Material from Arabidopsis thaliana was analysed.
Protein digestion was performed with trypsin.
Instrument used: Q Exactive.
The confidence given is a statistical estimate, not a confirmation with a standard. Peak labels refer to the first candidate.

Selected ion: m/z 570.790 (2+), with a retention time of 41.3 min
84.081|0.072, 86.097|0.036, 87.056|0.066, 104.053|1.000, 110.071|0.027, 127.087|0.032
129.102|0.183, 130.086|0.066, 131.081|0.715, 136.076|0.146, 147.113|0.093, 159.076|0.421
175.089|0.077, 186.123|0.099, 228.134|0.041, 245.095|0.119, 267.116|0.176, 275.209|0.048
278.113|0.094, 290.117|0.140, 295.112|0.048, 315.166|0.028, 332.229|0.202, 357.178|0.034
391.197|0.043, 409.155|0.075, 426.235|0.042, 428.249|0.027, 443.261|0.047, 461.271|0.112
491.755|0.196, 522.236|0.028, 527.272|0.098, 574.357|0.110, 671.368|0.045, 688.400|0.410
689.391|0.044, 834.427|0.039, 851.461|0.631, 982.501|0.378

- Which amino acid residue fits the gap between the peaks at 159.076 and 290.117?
  The separation is 131.041, consistent with methionine (M) at residue mass 131.040.

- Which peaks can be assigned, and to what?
  y_1+ +K = 147.113, y_2+ +K = 275.209, y_3+ +G = 332.229, y_4+ +E = 461.271, y_5+ +L = 574.357, y_6+ +N = 688.400, y_7+ +Y = 851.461, y_7++ = 426.235, y_8+ +M = 982.501, y_8++ = 491.755, y_9++ +A = 527.272, b_2+ +SA = 159.076, b_3+ +M = 290.117, y_1-H2O+ = 129.102, y_1-NH3+ = 130.086, y_4-H2O+ = 443.261, y_6-NH3+ = 671.368, y_7-NH3+ = 834.427, a_2+ = 131.081, int. GK = 186.123, int. NL = 228.134, int. MY-CO = 267.116, int. YN = 278.113, int. MY = 295.112, int. EGK = 315.166, int. NLE = 357.178, int. YNL = 391.197, int. MYN = 409.155, int. LEGK = 428.249, int. MYNL = 522.236, immonium K-NH3 = 84.081, immonium L/I = 86.097, immonium N = 87.056, immonium M = 104.053, immonium Y = 136.076

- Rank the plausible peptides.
  SAMYNLEGKK
P(correct): 99%

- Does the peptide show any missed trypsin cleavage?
  1, after K9.